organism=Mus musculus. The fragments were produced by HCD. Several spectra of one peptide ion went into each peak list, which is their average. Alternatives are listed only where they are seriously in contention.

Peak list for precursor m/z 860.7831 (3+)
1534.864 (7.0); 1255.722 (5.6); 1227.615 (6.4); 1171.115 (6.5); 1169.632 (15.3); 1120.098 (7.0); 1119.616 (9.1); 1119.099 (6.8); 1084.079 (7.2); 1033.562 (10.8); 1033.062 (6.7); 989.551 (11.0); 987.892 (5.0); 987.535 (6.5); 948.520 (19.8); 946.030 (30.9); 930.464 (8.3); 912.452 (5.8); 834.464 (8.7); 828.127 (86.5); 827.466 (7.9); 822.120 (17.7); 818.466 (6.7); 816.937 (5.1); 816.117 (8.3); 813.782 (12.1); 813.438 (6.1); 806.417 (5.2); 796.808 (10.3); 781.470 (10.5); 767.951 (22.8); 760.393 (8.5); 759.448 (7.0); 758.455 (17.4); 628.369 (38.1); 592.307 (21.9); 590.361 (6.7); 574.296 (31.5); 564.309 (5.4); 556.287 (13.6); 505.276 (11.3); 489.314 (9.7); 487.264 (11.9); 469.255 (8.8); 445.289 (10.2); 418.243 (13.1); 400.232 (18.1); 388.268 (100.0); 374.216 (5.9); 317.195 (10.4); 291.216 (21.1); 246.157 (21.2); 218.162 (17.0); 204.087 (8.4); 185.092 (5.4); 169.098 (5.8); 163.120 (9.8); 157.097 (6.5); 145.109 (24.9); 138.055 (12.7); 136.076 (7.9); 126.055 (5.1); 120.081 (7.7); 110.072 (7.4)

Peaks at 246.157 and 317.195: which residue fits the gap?
The residue matching the gap of 71.038 is alanine (A), residue mass 71.037.

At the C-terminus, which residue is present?
Residue: lysine (K).

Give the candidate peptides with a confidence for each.
[+144.1021]-TATSSPASTPLS[+79.9663]PMRLPATTPK[+144.1021]
Probability: 0.98

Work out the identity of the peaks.
145.11: whole tag
157.10: SP-CO internal
169.10: PA internal
185.09: SP internal
218.16: a1
246.16: b1
291.22: y1
317.20: b2
388.27: y2
400.23: b3-H2O
418.24: b3
487.26: b4-H2O
489.31: y3
505.28: b4
564.31: a5
574.30: b5-H2O
590.36: y4
592.31: b5
628.37: y10++
758.46: y6
759.45: y6 M+1
760.39: b7
767.95: y13-H3PO4++
806.42: b15-H3PO4++
816.94: y13++
818.47: y14-H3PO4++
828.13: precursor-H3PO4+++
930.46: b9-H2O
946.03: y17-H3PO4++
989.55: y18-H3PO4++
1033.06: y19-H3PO4++
1033.56: y19-H3PO4++ M+1
1119.10: y21-H3PO4++
1119.62: y21-H3PO4++ M+1
1255.72: y10